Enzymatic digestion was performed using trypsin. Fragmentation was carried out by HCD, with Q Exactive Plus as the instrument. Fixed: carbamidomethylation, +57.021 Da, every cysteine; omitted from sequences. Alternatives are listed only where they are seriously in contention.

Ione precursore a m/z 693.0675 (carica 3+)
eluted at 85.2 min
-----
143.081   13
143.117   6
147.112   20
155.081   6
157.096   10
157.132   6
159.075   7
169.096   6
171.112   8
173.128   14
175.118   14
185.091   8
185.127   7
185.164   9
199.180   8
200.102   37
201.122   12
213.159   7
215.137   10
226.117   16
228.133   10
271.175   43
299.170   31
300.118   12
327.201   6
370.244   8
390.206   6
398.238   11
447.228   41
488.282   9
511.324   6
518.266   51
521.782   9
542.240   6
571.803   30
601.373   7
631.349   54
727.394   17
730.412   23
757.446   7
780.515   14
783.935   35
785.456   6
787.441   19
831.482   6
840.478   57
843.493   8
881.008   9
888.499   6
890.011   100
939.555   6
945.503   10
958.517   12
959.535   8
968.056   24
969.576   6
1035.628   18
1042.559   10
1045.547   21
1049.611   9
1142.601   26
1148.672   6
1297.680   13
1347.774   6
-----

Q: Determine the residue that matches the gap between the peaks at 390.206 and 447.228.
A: The residue mass of glycine (G) is 57.021, which matches the gap of 57.022.

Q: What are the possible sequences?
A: AAGVVLLRPASPGTGVIAGGSAR (prob. 99%)

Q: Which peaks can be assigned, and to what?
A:
mz,ion
143.081,b2
155.081,internal PG
157.096,internal GV
157.132,internal IA-28
159.075,internal AS
169.096,internal PA
175.118,y1
185.091,internal SP
185.127,internal IA
185.164,internal VL-28
200.102,b3
213.159,internal VL
228.133,internal AGV
271.175,a4
299.170,b4
327.201,internal AGVV
370.244,a5
390.206,y4
398.238,b5
447.228,y5
511.324,b6
518.266,y6
521.782,y12^2
631.349,y7
727.394,y16^2
730.412,y8
783.935,y17^2
787.441,y9
840.478,y18^2
881.008,y19-18^2
890.011,y19^2
945.503,y11
959.535,y21-17^2
968.056,y21^2
1035.628,b11
1042.559,y12
1297.680,y15
1347.774,b15

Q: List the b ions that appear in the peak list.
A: b2, b3, b4, b5, b6, b11 and b15.